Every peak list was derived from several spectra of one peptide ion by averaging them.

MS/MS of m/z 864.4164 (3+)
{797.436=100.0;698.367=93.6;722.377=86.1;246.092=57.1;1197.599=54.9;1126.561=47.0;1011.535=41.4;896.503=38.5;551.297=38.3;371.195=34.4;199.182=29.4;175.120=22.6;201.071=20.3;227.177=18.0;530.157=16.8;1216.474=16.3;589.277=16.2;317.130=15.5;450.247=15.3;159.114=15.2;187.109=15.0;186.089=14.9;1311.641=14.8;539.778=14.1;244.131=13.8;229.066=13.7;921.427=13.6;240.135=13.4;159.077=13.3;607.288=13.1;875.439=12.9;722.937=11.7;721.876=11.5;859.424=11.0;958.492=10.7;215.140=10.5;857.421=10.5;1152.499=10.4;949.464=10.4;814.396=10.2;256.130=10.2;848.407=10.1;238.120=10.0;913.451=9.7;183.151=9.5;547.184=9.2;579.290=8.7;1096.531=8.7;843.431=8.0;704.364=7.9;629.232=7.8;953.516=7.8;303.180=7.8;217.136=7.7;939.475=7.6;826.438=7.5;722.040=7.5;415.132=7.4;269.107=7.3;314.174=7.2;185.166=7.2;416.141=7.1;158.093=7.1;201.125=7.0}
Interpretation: TDWFTPTRKM[Oxidation]NADDVVFTFQR (likely, 80%) or TDW[Oxidation]FTPTRKMNADDVVFTFQR (unlikely, 20%)
Source protein: Probable ABC transporter periplasmic-binding protein SapA (sapA, Q47622)
Taxon: Escherichia coli
Peak assignments, assuming the first:
y6 797.436
y5 698.367
y10 1197.599
y9 1126.561
y8 1011.535
y7 896.503
y4 551.297
y1 175.120
y3 450.247
internal NA 186.089
y11 1311.641
y2 303.180
internal DVV 314.174
internal NADD 416.141
y1-NH3 158.093

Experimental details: The sample was obtained from Escherichia coli. Fragmented using HCD.